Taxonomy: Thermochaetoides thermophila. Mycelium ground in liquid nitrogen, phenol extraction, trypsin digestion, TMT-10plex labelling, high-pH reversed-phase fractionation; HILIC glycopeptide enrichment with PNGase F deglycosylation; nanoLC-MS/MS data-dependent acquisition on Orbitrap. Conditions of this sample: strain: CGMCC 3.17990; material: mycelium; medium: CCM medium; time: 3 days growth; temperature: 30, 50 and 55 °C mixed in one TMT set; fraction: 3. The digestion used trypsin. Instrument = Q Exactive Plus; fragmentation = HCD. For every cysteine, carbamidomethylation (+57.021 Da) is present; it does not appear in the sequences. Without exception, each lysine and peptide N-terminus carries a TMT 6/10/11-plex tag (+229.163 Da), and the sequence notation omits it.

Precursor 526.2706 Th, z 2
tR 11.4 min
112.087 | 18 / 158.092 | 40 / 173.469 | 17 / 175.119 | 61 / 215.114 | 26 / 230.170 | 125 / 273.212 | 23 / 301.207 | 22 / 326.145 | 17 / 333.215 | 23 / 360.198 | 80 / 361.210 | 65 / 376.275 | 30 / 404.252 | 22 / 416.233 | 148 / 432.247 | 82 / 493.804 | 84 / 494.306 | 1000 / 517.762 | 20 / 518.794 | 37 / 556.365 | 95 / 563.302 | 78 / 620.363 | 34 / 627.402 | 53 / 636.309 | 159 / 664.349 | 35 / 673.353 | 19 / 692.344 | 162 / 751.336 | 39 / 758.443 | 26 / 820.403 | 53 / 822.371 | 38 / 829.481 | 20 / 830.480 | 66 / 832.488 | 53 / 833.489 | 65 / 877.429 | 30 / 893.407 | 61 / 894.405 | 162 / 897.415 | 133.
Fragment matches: y1 175.119, y3 360.198, y5 636.309, y6 751.336, b1 301.207, b2 416.233, b3 563.302, b4 692.344, b5 820.403, b6 877.429, y1-NH3 158.092, y2-NH3 215.114, a1 273.212, a4 664.349, precursor-NH3²⁺ 517.762, Imm-R-NH3 112.087, intact tag 230.170
Match: ADFEQGR
Est. probability: 99%
Not ruled out: none in contention
Modifications: only the fixed ones
Calculated mass: 1050.5297 Da
Explained intensity: 34%
Backbone bonds with an ion: 6 of 6
Protein match: Uncharacterized protein (CTHT_0012340, G0S149)
Position in protein: 151-157
Protein's organism: Chaetomium thermophilum